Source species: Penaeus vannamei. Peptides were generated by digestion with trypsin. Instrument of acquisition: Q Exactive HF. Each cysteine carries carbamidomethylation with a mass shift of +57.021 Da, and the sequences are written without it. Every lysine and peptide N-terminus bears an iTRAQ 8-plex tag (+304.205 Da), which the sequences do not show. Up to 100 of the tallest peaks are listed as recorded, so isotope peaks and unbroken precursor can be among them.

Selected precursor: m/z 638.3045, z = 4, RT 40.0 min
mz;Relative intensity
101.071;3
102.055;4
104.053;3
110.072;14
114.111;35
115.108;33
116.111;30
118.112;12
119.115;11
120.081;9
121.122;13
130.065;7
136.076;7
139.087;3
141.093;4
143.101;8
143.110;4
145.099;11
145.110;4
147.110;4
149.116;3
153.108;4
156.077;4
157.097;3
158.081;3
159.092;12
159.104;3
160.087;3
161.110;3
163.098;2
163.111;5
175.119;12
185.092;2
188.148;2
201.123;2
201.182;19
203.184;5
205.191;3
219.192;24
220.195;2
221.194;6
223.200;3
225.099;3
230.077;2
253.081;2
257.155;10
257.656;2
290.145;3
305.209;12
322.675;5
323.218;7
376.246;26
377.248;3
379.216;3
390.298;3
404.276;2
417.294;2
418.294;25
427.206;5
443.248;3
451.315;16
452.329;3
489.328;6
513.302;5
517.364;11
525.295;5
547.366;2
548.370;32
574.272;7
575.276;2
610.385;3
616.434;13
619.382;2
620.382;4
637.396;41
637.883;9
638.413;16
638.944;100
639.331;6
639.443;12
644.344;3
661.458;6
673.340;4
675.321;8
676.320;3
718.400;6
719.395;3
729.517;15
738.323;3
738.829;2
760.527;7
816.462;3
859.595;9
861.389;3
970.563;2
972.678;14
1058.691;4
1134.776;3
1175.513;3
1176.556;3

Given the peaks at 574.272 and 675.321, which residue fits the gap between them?
The gap equals 101.049 and corresponds to threonine (T), which has a residue mass of 101.048.

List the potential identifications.
1. AINDLEDHYGQEWTFHDR, very high

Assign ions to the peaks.
m/z 101.071: imm(Q)
m/z 102.055: imm(E)
m/z 110.072: imm(H)
m/z 114.111: reporter ion
m/z 115.108: reporter ion
m/z 116.111: reporter ion
m/z 118.112: reporter ion
m/z 119.115: reporter ion
m/z 121.122: reporter ion
m/z 136.076: imm(Y)
m/z 159.092: imm(W)
m/z 175.119: y1
m/z 290.145: y2
m/z 376.246: b1
m/z 377.248: b1 isotope
m/z 427.206: y3
m/z 489.328: b2
m/z 574.272: y4
m/z 575.276: y4 isotope
m/z 675.321: y5
m/z 676.320: y5 isotope
m/z 718.400: b4
m/z 738.323: y11^2
m/z 738.829: y11^2 isotope
m/z 861.389: y6
m/z 1175.513: y9